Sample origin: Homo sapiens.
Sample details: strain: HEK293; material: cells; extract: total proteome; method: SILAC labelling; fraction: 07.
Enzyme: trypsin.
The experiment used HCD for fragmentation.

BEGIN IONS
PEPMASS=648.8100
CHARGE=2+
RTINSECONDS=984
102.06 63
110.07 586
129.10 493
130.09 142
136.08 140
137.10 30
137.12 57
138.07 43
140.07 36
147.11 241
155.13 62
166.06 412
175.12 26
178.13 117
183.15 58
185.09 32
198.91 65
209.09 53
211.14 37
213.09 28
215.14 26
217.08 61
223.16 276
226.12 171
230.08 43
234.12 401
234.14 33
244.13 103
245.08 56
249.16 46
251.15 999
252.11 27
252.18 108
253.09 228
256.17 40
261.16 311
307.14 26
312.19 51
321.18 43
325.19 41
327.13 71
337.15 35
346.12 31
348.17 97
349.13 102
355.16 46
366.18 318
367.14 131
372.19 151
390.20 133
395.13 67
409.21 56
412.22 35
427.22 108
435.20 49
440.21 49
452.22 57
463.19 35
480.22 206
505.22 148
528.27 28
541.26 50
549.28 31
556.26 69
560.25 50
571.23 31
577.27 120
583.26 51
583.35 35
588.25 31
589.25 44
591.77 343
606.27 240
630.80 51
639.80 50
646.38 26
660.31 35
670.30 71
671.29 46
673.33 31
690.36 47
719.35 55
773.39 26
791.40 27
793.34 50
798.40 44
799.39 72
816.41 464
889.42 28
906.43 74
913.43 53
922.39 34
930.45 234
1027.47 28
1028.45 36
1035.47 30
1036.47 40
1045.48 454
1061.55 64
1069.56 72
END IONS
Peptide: LHDNPLTDENK at M+1
Conf.: high
Lower-ranked matches: nothing close
Formula: C54H86N16O21
Calculated monoisotopic mass: 1294.6153 Da
Matched intensity: 73%
Source protein: N-alpha-acetyltransferase 15, NatA auxiliary subunit (NAA15, Q9BXJ9)
Position in protein: 568-578
Precursor neutral mass: 1295.605 Da (M+1 peak)
Residues the ladder does not order: none
Annotated peaks: 147.11 (y1 +K), 261.16 (y2 +N), 390.20 (y3 +E), 505.22 (y4 +D), 606.27 (y5 +T), 719.35 (y6 +L), 816.41 (y7 +P), 930.45 (y8 +N), 1045.48 (y9 +D), 591.77 (y10++ +H), 251.15 (b2 +LH), 366.18 (b3 +D), 480.22 (b4 +N), 577.27 (b5 +P), 690.36 (b6 +L), 791.40 (b7 +T), 906.43 (b8 +D), 1035.47 (b9 +E), 129.10 (y1-H2O), 130.09 (y1-NH3), 244.13 (y2-NH3), 372.19 (y3-H2O), 589.25 (y5-NH3), 798.40 (y7-H2O), 799.39 (y7-NH3), 913.43 (y8-NH3), 1027.47 (y9-H2O), 1028.45 (y9-NH3), 583.26 (y10-NH3++), 348.17 (b3-H2O), 463.19 (b4-NH3), 560.25 (b5-NH3), 673.33 (b6-NH3), 773.39 (b7-H2O), 223.16 (a2), 452.22 (a4), 549.28 (a5), 639.80 (p-NH3++), 183.15 (internal-PL-CO), 211.14 (internal-PL), 215.14 (internal-LT), 217.08 (internal-TD), 230.08 (internal-DN), 245.08 (internal-DE), 253.09 (internal-HD), 312.19 (internal-PLT), 325.19 (internal-NPL), 327.13 (internal-DNP), 346.12 (internal-TDE), 367.14 (internal-HDN), 427.22 (internal-PLTD), 440.21 (internal-DNPL), 556.26 (internal-PLTDE), 670.30 (internal-PLTDEN), 102.06 (immonium E), 110.07 (immonium H), 1036.47 (b9 M+1)